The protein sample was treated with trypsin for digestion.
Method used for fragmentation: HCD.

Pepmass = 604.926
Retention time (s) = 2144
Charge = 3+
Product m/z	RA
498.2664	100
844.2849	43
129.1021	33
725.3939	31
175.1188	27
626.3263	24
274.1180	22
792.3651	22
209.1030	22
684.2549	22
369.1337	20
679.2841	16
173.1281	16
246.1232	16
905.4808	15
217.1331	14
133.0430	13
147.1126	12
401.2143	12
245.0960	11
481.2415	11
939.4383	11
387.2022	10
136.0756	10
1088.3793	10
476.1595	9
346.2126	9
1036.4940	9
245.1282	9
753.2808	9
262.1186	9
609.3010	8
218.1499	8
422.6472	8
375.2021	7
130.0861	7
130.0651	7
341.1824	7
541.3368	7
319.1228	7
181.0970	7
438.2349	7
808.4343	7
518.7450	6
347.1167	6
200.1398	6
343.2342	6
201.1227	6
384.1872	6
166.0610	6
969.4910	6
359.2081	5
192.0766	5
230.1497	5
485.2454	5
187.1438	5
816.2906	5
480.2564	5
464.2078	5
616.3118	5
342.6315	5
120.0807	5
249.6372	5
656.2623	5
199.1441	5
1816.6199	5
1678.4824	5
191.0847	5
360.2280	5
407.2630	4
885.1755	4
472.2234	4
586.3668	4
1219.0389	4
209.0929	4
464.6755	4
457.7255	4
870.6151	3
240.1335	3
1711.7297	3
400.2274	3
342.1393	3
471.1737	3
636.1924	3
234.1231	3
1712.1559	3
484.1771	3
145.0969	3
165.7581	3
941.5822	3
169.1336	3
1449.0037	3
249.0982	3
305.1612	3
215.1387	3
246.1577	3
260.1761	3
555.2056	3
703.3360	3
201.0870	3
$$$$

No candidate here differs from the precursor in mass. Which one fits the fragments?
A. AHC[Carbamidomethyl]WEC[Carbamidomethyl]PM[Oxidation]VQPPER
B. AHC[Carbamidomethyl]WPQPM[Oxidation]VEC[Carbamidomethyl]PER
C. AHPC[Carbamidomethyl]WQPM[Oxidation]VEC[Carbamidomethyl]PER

A, i.e. AHC[Carbamidomethyl]WEC[Carbamidomethyl]PM[Oxidation]VQPPER.

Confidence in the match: 99%
Matched peaks: imm C(cam) (133.0430); y1 (175.1188); b2 (209.1030); internal-PM[Oxidation] (245.0960); y4++ (249.6372); internal-C[Carbamidomethyl]W-CO (319.1228); b5++ (342.6315); internal-C[Carbamidomethyl]W (347.1167); b3 (369.1337); y3-NH3 (384.1872); y3 (401.2143); b6++ (422.6472); b7++ (471.1737); internal-PM[Oxidation]VQ (472.2234); internal-C[Carbamidomethyl]WE (476.1595); y4-H2O (480.2564); y4-NH3 (481.2415); internal-HC[Carbamidomethyl]W (484.1771); y8++ (485.2454); y4 (498.2664); y5-NH3 (609.3010); y5 (626.3263); internal-C[Carbamidomethyl]WEC[Carbamidomethyl] (636.1924); a5 (656.2623); b5 (684.2549); y6 (725.3939); y7-CH4SO (808.4343); a6 (816.2906); b6 (844.2849); y8-CH4SO (905.4808); y8 (969.4910); b8 (1088.3793)